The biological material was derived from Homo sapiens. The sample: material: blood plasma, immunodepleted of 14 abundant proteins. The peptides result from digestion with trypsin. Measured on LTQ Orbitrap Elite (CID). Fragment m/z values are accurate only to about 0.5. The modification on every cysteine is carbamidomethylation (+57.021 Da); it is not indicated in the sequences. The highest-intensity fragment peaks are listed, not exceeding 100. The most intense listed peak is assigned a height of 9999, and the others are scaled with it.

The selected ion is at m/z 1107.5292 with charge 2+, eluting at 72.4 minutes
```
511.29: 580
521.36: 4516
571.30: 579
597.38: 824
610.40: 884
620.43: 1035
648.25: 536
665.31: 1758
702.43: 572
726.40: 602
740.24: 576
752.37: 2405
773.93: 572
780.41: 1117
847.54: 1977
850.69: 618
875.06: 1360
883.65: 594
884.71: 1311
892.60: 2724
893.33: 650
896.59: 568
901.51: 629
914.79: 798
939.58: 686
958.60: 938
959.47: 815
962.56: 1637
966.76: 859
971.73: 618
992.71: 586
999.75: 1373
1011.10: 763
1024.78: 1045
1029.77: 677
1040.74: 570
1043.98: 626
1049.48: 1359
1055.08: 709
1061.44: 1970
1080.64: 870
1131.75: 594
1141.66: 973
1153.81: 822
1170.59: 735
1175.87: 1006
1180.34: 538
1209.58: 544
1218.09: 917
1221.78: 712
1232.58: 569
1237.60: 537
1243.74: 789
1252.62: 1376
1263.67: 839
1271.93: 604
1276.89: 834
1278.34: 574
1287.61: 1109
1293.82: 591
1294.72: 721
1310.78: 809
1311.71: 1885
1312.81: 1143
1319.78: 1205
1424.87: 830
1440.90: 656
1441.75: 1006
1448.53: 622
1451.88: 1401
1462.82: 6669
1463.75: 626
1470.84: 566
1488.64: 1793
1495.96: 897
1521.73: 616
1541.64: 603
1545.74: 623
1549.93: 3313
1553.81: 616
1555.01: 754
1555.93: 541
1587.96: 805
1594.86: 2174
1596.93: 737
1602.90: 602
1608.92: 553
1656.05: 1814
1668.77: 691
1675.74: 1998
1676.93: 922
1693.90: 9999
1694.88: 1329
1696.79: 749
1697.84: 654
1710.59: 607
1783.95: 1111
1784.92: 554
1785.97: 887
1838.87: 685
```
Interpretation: (fo)-SSNNPHSPIVEEFQVPYNK
Estimated probability: 65%
Next best: SS(fo)NNPHSPIVEEFQVPYNK, 10%; S(fo)SNNPHSPIVEEFQVPYNK, 10%
Protein's organism: Homo sapiens
Ion assignments for the leading candidate: 511.29 b5-NH3 | 521.36 y4 | 620.43 y5 | 648.25 b6-NH3 | 665.31 b6 | 752.37 b7 | 847.54 b15++ | 892.60 y15++ | 962.56 b9 | 1024.78 y8 | 1061.44 b10 | 1153.81 y9 | 1252.62 y10 | 1319.78 b12 | 1462.82 y12 | 1463.75 y12 M+1 | 1549.93 y13 | 1594.86 b14 | 1668.77 y14-H2O | 1675.74 b15-H2O | 1676.93 b15-H2O M+1 | 1693.90 b15 | 1694.88 b15 M+1 | 1783.95 y15 | 1784.92 y15 M+1